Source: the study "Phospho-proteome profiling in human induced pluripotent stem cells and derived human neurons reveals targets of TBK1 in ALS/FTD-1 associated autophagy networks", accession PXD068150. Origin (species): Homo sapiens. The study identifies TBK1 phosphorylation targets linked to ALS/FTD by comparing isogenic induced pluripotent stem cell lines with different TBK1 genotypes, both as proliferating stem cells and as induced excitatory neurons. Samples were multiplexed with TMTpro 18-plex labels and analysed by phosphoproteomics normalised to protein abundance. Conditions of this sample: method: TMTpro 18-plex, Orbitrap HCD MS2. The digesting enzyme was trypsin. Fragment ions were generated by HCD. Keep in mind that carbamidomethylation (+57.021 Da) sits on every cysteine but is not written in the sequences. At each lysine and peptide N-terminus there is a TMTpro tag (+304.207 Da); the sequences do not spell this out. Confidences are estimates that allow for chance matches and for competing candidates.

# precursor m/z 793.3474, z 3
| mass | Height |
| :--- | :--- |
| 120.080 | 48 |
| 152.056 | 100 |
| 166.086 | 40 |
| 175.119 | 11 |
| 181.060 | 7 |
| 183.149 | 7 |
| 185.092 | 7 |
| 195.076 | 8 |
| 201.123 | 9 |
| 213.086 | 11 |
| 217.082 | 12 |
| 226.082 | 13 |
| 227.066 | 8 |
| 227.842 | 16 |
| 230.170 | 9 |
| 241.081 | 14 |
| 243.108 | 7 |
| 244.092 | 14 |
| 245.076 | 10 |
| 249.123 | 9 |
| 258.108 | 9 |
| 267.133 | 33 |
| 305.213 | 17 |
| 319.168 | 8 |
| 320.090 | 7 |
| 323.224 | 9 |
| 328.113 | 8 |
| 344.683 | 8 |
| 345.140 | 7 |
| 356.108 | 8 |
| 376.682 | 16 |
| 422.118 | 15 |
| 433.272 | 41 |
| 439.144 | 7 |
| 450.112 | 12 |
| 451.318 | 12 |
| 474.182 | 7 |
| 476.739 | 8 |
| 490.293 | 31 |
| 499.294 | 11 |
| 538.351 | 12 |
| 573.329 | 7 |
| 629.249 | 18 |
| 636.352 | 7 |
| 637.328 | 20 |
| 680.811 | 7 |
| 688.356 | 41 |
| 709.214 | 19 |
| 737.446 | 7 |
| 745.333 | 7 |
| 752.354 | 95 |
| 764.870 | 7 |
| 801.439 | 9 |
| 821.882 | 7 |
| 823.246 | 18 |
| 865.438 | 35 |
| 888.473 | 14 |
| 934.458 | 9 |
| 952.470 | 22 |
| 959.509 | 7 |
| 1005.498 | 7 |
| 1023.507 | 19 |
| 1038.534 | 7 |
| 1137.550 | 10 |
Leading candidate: QGM[Oxidation]DLSANQDEETDQETF
Conf.: secure
Modifications: oxidation on M3
Formula: C90[13C]7H149N23[15N]2O42S
Calculated monoisotopic mass: 2377.0188 Da
Share of listed intensity explained: 58%
Bonds covered: 10 of 17
Species: Homo sapiens
Neutral mass: 2377.020 Da
Residues whose order the peaks leave open: Q9-E16
Interpreted peaks: 166.086 [y1], 267.133 [y2], 433.272 [b1], 490.293 [b2], 637.328 [b3], 752.354 [b4], 865.438 [b5], 952.470 [b6], 1023.507 [b7], 1137.550 [b8], 249.123 [y2-H2O], 573.329 [b3-CH4SO], 688.356 [b4-CH4SO], 801.439 [b5-CH4SO], 888.473 [b6-CH4SO], 934.458 [b6-H2O], 959.509 [b7-CH4SO], 1005.498 [b7-H2O], 201.123 [internal LS], 217.082 [internal TD], 227.066 [internal DE-H2O], 243.108 [internal NQ], 244.092 [internal QD], 245.076 [internal DE], 258.108 [internal QE], 320.090 [internal GM[Oxidation]D], 345.140 [internal TDQ], 474.182 [internal ETDQ], 120.080 [immonium F], 305.213 [cleaved tag]